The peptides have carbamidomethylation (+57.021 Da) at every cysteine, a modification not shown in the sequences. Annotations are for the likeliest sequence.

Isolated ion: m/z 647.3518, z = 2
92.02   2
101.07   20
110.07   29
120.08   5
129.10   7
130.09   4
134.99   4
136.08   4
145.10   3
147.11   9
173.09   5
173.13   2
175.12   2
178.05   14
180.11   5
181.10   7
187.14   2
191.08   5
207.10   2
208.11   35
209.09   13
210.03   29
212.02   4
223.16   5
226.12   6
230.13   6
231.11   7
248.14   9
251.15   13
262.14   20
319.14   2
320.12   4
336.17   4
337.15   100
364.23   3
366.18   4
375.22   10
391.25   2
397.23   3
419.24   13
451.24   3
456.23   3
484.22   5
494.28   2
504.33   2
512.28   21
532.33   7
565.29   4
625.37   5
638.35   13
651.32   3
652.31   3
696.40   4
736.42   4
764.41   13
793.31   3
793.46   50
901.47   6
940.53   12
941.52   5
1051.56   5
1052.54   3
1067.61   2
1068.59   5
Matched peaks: 101.07 (a1+) | 110.07 (H immonium) | 120.08 (F immonium) | 129.10 (y1-H2O+) | 130.09 (y1-NH3+) | 147.11 (y1+) | 208.11 (b2-H2O+) | 209.09 (b2-NH3+) | 223.16 (int. IH-CO) | 226.12 (b2+) | 251.15 (int. IH) | 262.14 (y2+) | 336.17 (b3-H2O+) | 337.15 (b3-NH3+) | 364.23 (int. IHI) | 366.18 (int. HID) | 375.22 (y3+) | 397.23 (y7++) | 419.24 (int. PAIH) | 451.24 (b8-H2O++) | 484.22 (b4-NH3+) | 494.28 (y4-H2O+) | 512.28 (y4+) | 532.33 (int. PAIHI) | 565.29 (b10-H2O++) | 625.37 (y5+) | 638.35 (precursor-H2O++) | 651.32 (b6-H2O+) | 652.31 (b6-NH3+) | 696.40 (y6+) | 764.41 (b7-H2O+) | 793.46 (y7+) | 901.47 (b8-H2O+) | 940.53 (y8+) | 1051.56 (y9-NH3+) | 1068.59 (y9+)
Top candidate: QPQFPAIHIDK 99%
PTMs: none | Calculated mass: 1292.6877 Da | Precursor error: +1.0 ppm | Explained intensity: 76% | From protein: Mitochondrial RNA binding complex 1 subunit (LtaPh_3327400, A0A640KWS6) | Neutral mass: 1292.689 Da | Residues whose order the peaks leave open: Q1-P2

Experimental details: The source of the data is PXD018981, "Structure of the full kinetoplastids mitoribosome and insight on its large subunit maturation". The study covers Leishmania tarentolae and Trypanosoma cruzi cruzi. Proteolytic enzyme: trypsin. Instrument | Q Exactive.